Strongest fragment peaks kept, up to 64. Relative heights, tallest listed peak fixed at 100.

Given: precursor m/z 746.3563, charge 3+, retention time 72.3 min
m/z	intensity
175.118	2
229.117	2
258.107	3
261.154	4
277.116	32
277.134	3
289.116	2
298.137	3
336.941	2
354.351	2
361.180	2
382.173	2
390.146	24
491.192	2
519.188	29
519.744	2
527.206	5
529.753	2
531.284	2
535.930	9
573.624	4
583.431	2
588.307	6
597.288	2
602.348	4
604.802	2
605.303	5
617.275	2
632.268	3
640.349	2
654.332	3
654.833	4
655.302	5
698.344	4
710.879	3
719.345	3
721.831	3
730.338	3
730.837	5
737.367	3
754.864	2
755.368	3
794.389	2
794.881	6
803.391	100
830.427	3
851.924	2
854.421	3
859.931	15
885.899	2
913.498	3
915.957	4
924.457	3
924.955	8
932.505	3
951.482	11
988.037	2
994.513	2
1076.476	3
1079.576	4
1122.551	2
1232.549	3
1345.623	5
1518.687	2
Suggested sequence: C[Pyro-carbamidomethyl]VFELPAENDKPHDVEINK
Confidence in the match: fair, 70%
Observed mass: 2236.047 Da
Annotation: 261.154 (y2+); 602.348 (y5+); 854.421 (y7+); 951.482 (y8+); 1079.576 (y9+); 654.833 (y11++); 719.345 (y12++); 754.864 (y13++); 803.391 (y14++); 859.931 (y15++); 924.457 (y16++); 390.146 (b3+); 519.188 (b4+); 632.268 (b5+); 531.284 (y9-H2O++); 794.389 (y14-H2O++); 794.881 (y14-NH3++); 491.192 (a4+); 229.117 (int. VE); 277.116 (int. FE); 298.137 (int. PAE); 527.206 (int. PAEND); 655.302 (int. PAENDK); 755.368 (y13++ iso1)

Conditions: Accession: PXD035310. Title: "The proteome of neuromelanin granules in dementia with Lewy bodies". The analysed material came from Homo sapiens. The peptides come from proteins digested with trypsin. Which instrument and fragmentation? Orbitrap Fusion Lumos and HCD.